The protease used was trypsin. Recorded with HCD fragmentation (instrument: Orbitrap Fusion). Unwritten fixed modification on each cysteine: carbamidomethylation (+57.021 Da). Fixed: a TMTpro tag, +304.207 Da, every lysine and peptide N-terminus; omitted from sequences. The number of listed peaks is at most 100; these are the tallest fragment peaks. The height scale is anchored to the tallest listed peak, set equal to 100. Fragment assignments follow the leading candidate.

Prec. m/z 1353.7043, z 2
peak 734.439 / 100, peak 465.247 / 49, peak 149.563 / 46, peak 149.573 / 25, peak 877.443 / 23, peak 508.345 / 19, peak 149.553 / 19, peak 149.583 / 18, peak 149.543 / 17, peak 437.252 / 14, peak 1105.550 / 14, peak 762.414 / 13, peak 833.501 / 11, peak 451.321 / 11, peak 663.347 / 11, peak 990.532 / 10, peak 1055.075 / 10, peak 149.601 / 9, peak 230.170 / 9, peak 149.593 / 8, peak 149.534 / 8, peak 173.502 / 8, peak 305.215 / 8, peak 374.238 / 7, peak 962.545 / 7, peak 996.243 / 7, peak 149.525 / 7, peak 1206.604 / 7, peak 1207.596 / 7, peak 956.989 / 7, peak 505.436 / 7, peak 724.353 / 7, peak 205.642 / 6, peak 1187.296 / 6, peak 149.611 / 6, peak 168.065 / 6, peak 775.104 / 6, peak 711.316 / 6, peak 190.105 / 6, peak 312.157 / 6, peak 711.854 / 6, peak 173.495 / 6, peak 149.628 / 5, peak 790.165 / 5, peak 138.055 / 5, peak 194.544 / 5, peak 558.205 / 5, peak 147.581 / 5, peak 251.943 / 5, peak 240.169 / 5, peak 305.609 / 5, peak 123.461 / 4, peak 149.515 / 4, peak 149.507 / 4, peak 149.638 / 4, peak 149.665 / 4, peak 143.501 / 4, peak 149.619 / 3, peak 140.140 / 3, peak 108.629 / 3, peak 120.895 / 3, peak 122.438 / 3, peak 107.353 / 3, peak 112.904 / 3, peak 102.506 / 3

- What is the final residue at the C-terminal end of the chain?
  The residue is lysine (K).

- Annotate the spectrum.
  451.32 y(1) +K
508.35 y(2) +G
734.44 y(4) +PE
833.50 y(5) +V
962.55 y(6) +E
465.25 b(1) +C
663.35 b(3) +PT
762.41 b(4) +V
877.44 b(5) +D
990.53 b(6) +I
1105.55 b(7) +D
1206.60 b(8) +T
437.25 a(1)
312.16 internal PDV
305.22 tag ion

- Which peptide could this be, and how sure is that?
  CPTVDIDTPDVNIEVPEGK (prob. 0.90)